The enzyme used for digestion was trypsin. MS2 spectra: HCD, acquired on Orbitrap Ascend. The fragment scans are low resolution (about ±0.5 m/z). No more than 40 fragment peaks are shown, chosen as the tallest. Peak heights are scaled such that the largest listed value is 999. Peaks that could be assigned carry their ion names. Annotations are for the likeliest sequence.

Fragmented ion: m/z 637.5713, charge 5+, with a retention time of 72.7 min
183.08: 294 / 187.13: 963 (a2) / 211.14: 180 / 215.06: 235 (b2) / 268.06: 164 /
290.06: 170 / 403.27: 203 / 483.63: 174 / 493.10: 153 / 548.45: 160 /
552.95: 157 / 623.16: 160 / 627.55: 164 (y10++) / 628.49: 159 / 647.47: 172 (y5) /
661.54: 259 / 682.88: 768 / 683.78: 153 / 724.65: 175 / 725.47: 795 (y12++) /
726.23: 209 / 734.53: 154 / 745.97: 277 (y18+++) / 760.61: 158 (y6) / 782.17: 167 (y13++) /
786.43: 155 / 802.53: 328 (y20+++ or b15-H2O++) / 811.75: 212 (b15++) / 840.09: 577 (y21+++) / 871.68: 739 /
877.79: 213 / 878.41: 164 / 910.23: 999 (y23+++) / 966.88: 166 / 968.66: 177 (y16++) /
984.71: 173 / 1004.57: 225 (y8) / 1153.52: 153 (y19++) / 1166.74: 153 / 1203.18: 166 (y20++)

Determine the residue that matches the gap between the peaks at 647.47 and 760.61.
The two peaks differ by 113.14; this matches leucine or isoleucine (L/I), residue mass 113.08.

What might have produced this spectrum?
1. TLAGLPLLVAYK[Label:13C(6)15N(2)]EDEIPVLK[Label:13C(6)15N(2)]DELIHELK[Label:13C(6)15N(2)] | near certain